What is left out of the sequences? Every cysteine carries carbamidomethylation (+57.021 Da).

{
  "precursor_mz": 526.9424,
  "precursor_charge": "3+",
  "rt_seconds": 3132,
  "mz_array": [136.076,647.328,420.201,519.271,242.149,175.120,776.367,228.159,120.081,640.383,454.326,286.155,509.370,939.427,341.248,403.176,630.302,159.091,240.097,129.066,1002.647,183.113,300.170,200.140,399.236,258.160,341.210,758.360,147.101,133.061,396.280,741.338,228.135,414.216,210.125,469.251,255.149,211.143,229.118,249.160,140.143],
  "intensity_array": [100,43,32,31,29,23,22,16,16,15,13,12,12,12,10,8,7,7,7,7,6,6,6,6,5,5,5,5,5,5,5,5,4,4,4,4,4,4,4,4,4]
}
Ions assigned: 175.120 = y1 +R; 420.201 = y3 +NM; 519.271 = y4 +V; 647.328 = y5 +Q; 776.367 = y6 +E; 939.427 = y7 +Y; 242.149 = b2 +IQ; 640.383 = b5 +VWL; 403.176 = y3-NH3; 630.302 = y5-NH3; 758.360 = y6-H2O; 200.140 = internal QV-CO; 228.135 = internal QV; 258.160 = internal VW-CO; 286.155 = internal VW; 300.170 = internal WL; 399.236 = internal VWL; 414.216 = internal QVW; 136.076 = imm(Y); 159.091 = imm(W)
Interpretation: IQVWLYEQVNMR
Conf.: firm
Chemical formula: C72H111N19O19S; Precursor error: +1.9 ppm; Intensity explained: 72%; Organism: Homo sapiens; Observed mass: 1577.805 Da; Residues the ladder does not order: I1-Q2, V3-L5, N10-M11

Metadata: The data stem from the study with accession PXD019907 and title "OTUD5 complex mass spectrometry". Sampled organism(s): Homo sapiens. Affinity purification of Flag-tagged OTUD5 from nuclear extracts of a stable Hep3B cell line to identify interacting proteins, in particular E3 ubiquitin ligases. Proteolysis: trypsin. Peptides were fragmented with HCD and the spectra were recorded on Q Exactive HF.